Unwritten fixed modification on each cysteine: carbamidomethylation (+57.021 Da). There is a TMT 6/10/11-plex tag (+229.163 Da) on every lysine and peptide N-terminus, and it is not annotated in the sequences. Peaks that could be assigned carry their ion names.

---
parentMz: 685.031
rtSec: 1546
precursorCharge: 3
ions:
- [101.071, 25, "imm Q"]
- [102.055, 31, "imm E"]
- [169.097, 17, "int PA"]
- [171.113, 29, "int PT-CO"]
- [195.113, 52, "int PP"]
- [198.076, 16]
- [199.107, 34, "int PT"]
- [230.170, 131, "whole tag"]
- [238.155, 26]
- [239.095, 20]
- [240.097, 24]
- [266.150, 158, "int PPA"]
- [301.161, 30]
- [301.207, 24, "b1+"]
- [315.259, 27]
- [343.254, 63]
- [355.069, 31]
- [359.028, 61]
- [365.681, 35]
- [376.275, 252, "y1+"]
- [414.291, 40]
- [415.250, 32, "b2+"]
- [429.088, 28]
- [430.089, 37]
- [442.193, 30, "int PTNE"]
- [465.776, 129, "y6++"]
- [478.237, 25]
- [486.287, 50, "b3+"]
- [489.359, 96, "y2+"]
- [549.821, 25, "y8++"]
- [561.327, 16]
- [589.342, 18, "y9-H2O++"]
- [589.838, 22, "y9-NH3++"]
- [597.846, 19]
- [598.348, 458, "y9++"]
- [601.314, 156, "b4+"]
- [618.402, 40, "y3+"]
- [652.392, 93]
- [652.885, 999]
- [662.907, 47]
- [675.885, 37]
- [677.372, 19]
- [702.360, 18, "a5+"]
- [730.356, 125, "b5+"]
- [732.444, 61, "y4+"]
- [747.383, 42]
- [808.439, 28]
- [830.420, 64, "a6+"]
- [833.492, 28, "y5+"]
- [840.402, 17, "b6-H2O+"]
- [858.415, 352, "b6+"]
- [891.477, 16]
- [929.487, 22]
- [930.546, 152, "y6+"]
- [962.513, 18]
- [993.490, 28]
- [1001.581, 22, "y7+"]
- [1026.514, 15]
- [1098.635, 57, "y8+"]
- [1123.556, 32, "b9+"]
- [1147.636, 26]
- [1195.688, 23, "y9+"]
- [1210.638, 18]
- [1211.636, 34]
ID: ANADEQPPAPTNELK (confidence 0.90)
Mods: only the fixed ones | Chemical formula: C83[13C]8H147N21[15N]2O30 | Calculated mass: 2052.0893 Da | Intensity explained: 59% | Backbone bonds with an ion: 14 of 14 | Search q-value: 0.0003 | Source protein: Pyruvate kinase (pyk, A0A6P1ZLP8) | Organism: Oceanidesulfovibrio marinus | Precursor neutral mass: 2052.071 Da | Order not fixed by the main ion series: none

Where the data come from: In terms of species, the sample is from Oceanidesulfovibrio marinus. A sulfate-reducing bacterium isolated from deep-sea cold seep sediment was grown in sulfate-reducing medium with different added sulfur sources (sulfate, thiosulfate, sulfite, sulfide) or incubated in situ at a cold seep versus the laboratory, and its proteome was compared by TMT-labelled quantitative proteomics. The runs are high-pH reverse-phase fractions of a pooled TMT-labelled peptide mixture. Sample conditions: run type: fraction series; strain: CS1; material: cells. Protein cleavage by trypsin. The instrument was Q Exactive Plus, and the fragmentation method was HCD.